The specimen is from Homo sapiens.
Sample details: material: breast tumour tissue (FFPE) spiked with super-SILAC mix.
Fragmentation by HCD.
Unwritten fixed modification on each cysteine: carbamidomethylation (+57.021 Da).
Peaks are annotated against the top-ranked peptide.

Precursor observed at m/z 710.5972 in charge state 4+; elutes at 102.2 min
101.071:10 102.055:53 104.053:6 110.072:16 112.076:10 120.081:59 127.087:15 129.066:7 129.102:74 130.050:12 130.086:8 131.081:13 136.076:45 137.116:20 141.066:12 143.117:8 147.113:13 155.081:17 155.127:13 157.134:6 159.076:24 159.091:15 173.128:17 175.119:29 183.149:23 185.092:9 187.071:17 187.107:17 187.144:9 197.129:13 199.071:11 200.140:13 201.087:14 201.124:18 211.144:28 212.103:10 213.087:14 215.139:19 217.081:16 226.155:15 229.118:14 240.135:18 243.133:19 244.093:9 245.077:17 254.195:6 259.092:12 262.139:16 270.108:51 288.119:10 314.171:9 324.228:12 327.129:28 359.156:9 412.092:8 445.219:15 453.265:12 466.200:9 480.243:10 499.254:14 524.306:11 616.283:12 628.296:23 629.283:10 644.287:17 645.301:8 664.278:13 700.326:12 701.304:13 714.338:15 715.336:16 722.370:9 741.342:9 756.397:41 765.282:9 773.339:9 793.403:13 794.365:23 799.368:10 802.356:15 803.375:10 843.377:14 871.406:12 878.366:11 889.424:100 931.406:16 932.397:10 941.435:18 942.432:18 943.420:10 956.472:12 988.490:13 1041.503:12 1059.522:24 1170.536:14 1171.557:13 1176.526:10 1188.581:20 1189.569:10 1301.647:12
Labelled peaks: {"262.139": "y2", "664.278": "y6", "889.424": "y8", "445.219": "y8(2+)", "988.490": "y9", "1059.522": "y10", "1188.581": "y11", "1301.647": "y12", "756.397": "y14(2+)", "159.076": "b2", "288.119": "b3", "359.156": "b4", "616.283": "b6", "802.356": "b8", "931.406": "b9", "466.200": "b9(2+)", "871.406": "y8-H2O", "1041.503": "y10-H2O", "1171.557": "y11-NH3", "141.066": "b2-H2O", "270.108": "b3-H2O", "131.081": "a2", "212.103": "internal-GPG", "314.171": "internal-LEA", "324.228": "internal-PLL", "327.129": "internal-GPGD", "480.243": "internal-PGDPL", "524.306": "internal-PLLEA", "628.296": "internal-PKTGDE", "102.055": "immonium E"}
Proposed sequence: ASEAKEGEEAGPGDPLLEAVPKTGDEKD
How sure: 99%
Not ruled out: none
Modifications: none
Theoretical neutral mass: 2838.3407 Da
Precursor mass error: +6.7 ppm
Bonds covered: 14 of 27
Protein match: Hsp90 co-chaperone Cdc37 (CDC37, Q16543)
Organism: Homo sapiens
Observed mass: 2838.360 Da
Order not fixed by the main ion series: A1-S2, K5-E6, G7-E8, A10-D14, P15-L16, P21-K22, T23-E26, K27-D28